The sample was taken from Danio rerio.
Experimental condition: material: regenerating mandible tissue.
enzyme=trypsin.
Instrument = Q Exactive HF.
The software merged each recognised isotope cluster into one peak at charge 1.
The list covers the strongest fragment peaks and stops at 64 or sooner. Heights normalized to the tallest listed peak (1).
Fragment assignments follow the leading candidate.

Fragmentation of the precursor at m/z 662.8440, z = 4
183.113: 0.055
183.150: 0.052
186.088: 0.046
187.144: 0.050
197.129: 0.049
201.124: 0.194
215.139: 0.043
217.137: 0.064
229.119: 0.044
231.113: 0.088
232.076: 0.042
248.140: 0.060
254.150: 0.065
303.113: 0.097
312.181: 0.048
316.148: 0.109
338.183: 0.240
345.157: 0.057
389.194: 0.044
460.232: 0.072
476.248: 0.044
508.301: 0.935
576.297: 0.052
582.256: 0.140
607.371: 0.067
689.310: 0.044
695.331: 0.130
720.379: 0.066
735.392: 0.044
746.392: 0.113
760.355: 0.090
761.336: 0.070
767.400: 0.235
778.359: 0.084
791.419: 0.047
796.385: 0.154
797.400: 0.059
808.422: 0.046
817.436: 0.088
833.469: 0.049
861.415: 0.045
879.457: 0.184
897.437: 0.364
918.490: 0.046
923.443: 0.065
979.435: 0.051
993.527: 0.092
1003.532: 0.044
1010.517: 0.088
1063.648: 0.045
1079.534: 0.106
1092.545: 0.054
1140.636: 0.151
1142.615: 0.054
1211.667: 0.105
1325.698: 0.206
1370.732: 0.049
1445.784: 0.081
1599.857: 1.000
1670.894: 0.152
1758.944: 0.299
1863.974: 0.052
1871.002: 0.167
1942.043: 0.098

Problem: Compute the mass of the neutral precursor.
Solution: 2647.347 Da, i.e. (m/z − 1.00728) × 4.

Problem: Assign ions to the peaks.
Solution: 312.18 [y2+ +HR]; 508.30 [y4+ +PV]; 607.37 [y5+ +V]; 767.40 [y6+ +C[Carbamidomethyl]]; 1140.64 [y9+ +FLL]; 1211.67 [y10+ +A]; 1445.78 [y12+ +PH]; 1599.86 [y14+ +PG]; 1670.89 [y15+ +A]; 879.46 [y16++ +S]; 1871.00 [y17+ +L]; 1942.04 [y18+ +A]; 476.25 [b4+]; 778.36 [b7+ +C[Carbamidomethyl]AA]; 345.16 [b3-H2O+]; 689.31 [b6-H2O+]; 760.36 [b7-H2O+]; 761.34 [b7-NH3+]; 1863.97 [b18-H2O+]; 248.14 [a2+]; 183.11 [SL-H2O internal]; 197.13 [VP internal]; 201.12 [SL internal]; 232.08 [C[Carbamidomethyl]A internal]; 303.11 [C[Carbamidomethyl]AA internal]; 389.19 [PGPH internal]; 460.23 [PGPHA internal]

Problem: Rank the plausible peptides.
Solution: {"QFSLC[Carbamidomethyl]AALSAPGPHAFLLC[Carbamidomethyl]VPVHR": "99%"}

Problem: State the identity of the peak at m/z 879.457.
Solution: mz=879.457; ion=y16++; description=the last 16 residues (SAPGPHAFLLCVPVHR), charge 2+

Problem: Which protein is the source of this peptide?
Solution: Si:dkeyp-69e1.8 (si:dkeyp-69e1.8, A0A8M2BB16), residues 100 to 123.

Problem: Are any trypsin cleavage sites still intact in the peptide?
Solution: There are none.